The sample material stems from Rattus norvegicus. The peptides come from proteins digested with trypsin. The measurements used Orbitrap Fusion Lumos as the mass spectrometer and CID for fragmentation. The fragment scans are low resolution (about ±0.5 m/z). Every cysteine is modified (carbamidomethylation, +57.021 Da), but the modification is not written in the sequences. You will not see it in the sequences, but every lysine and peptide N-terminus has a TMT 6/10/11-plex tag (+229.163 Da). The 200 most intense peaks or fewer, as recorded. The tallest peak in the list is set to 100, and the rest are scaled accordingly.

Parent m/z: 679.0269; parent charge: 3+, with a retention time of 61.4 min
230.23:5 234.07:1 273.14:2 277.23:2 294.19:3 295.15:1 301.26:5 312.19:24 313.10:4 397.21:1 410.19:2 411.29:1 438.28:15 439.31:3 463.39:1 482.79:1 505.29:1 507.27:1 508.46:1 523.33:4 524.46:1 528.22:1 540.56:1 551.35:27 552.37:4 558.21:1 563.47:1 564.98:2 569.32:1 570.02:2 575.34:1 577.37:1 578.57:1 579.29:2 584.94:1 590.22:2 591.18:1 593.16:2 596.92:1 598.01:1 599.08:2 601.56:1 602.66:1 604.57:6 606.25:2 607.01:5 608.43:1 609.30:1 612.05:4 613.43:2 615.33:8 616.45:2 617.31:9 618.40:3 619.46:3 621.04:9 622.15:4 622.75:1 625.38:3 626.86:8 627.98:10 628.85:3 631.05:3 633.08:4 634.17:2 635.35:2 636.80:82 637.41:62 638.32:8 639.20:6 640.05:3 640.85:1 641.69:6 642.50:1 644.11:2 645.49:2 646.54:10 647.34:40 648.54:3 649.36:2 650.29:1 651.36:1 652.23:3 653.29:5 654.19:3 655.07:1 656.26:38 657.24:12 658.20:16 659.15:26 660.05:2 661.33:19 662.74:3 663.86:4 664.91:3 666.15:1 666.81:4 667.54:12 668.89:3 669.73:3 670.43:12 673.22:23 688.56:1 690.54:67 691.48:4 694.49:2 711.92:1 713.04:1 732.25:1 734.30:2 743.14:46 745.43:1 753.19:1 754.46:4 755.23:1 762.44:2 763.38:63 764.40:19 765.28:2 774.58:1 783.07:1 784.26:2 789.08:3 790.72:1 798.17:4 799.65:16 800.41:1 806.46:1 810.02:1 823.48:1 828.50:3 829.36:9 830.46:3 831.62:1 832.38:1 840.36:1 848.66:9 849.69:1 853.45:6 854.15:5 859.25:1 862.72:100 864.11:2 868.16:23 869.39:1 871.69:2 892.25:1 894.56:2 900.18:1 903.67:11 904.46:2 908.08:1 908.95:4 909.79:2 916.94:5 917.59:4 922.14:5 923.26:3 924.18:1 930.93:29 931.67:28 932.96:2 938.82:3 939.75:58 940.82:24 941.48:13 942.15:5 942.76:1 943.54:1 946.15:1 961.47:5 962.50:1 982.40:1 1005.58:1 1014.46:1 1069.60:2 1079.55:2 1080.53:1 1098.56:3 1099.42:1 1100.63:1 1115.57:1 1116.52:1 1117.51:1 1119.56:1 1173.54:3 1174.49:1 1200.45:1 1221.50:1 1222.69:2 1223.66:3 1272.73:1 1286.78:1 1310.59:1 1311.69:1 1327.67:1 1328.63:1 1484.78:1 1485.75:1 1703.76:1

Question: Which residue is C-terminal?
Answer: R = arginine.

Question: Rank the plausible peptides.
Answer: AHLPDSKGDQSEHR
Confidence in the match: high, 99%

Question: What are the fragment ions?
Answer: 862.72 b12(2+), 636.80 y9(2+), 690.54 b9(2+), 763.38 b5, 743.14 y11(2+), 656.26 y5, 930.93 b13(2+), 551.35 b3, 312.19 y2, 868.16 y13(2+), 673.22 parent-H2O(3+), 764.40 b5 13C, 799.65 y12(2+), 438.28 b2, 657.24 y5 13C, 627.98 y9-H2O(2+), 621.04 b13(3+), 604.57 b7(2+), 853.45 b12-H2O(2+), 301.26 b1, 523.33 a3, 552.37 b3 13C, 633.08 b8(2+), 798.17 b11(2+), 828.50 y7, 294.19 y2-H2O, 439.31 b2 13C, 273.14 a1, 410.19 a2, 694.49 y10(2+)